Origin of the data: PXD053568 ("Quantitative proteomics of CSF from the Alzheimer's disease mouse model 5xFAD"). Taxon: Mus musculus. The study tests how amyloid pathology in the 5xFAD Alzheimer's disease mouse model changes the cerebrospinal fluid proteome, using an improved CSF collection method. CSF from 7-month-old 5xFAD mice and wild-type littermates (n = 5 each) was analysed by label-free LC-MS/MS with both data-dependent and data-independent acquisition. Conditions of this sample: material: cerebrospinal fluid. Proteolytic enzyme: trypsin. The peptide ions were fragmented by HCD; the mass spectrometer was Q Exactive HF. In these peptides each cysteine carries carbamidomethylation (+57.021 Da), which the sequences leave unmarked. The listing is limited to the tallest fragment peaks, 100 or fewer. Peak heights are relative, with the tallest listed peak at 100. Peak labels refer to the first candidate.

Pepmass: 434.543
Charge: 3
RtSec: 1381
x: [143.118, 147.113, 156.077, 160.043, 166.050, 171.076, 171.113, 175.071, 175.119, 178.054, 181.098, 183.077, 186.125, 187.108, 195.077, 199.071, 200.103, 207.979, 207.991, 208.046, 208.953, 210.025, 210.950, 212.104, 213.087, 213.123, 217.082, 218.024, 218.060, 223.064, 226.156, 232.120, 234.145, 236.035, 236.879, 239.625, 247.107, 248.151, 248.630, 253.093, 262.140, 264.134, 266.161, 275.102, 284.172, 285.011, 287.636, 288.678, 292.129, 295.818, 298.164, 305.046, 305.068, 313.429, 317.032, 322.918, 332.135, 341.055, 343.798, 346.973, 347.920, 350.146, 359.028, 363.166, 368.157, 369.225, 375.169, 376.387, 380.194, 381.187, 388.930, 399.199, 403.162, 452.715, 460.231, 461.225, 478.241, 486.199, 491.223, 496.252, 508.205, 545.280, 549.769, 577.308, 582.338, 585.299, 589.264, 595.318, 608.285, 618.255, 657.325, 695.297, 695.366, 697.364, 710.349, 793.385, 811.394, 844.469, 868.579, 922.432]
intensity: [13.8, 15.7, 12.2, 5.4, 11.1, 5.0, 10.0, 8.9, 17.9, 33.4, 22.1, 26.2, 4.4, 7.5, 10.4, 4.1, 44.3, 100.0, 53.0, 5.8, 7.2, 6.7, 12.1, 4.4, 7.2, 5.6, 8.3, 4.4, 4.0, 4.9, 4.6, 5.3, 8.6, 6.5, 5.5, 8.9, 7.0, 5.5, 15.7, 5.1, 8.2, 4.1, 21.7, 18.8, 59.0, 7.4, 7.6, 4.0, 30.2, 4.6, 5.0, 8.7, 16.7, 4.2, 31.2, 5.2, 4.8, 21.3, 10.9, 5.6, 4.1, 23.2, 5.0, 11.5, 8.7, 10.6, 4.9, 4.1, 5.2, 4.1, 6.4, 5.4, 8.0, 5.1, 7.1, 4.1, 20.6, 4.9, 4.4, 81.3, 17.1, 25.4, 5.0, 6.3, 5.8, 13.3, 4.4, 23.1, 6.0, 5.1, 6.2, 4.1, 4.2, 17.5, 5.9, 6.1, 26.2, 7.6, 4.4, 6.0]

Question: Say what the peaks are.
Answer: 147.11 (y1); 183.08 (b2-NH3); 200.10 (b2); 239.63 (y4-H2O(2+)); 248.63 (y4(2+)); 266.16 (y2-H2O); 284.17 (y2); 298.16 (y5(2+)); 350.15 (internal-PDH); 363.17 (b3); 381.19 (y3-H2O); 399.20 (y3); 461.23 (y8-H2O(2+)); 478.24 (y4-H2O); 491.22 (b4); 496.25 (y4); 508.21 (internal-YQTD); 577.31 (y5-H2O); 595.32 (y5); 710.35 (y6); 793.39 (y7-H2O); 811.39 (y7); 922.43 (y8-NH3)

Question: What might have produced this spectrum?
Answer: {"AQYQTDVPDHK": 0.99}